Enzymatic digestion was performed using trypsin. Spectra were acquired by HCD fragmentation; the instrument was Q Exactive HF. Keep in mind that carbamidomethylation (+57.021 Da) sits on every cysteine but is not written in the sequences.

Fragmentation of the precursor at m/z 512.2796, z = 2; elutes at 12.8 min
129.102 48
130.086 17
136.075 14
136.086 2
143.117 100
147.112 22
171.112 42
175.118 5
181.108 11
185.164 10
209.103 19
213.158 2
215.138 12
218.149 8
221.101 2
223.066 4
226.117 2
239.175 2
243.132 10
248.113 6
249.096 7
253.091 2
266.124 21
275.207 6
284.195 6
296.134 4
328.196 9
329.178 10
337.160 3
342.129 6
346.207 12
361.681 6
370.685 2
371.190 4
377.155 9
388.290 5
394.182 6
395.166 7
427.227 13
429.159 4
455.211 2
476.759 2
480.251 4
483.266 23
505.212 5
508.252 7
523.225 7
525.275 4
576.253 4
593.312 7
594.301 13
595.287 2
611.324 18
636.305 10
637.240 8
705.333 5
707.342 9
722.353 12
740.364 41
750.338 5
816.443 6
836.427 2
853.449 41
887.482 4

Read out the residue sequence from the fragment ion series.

Charge 2+ and m/z 512.2796 put the neutral mass of the precursor at 1022.545 Da.

y series, C-terminal residue first, counted from water plus a proton (19.018):
y1 147.112: +128.094 = K
y2 218.149: +71.037 = A
y3 346.207: +128.058 = Q
y4 483.266: +137.059 = H
y5 611.324: +128.058 = Q
y6 740.364: +129.040 = E
y7 853.449: +113.085 = L/I
Mass difference, last y ion to MH+: 170.10 = a gap that could be A + V, or G + L/I

b-ion ladder, read starting at the N-terminus, from a single proton (1.007):
b2 171.112: +170.105 = a gap that could be A + V, or G + L/I
b3 284.195: +113.083 = L/I

Together the steps give [gap 170.105]LEQHQAK, with each open stretch written as its mass. Read L as L or I.

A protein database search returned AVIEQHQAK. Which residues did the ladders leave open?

170.105 = AV (calculated 170.106)
Whole peptide: calculated 1022.551 Da, measured 1022.545.

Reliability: 0.99
Annotated peaks: y1-H2O 129.102; y1-NH3 130.086; a2 143.117; y1 147.112; b2 171.112; internal-VI-CO 185.164; internal-VI 213.158; internal-IE-CO 215.138; y2 218.149; internal-IE 243.132; internal-QH 266.124; b3 284.195; y3-H2O 328.196; y3-NH3 329.178; internal-HQA 337.160; y3 346.207; y6-H2O 2+ 361.681; y6 2+ 370.685; internal-IEQ 371.190; internal-EQH-H2O 377.155; internal-QHQ 394.182; internal-EQH 395.166; y7 2+ 427.227; y8 2+ 476.759; y4 483.266; internal-IEQH 508.252; internal-EQHQ 523.225; y5-NH3 594.301; y5 611.324; y6-H2O 722.353; y6 740.364; y7-NH3 836.427; y7 853.449
Probable co-eluting peptide: HASPEDIKK, charge 2, m/z 512.77; its peaks: b2 209.103; y2 275.207; b3 296.134; y3 388.290; b7 750.338; y7 816.443; y8 887.482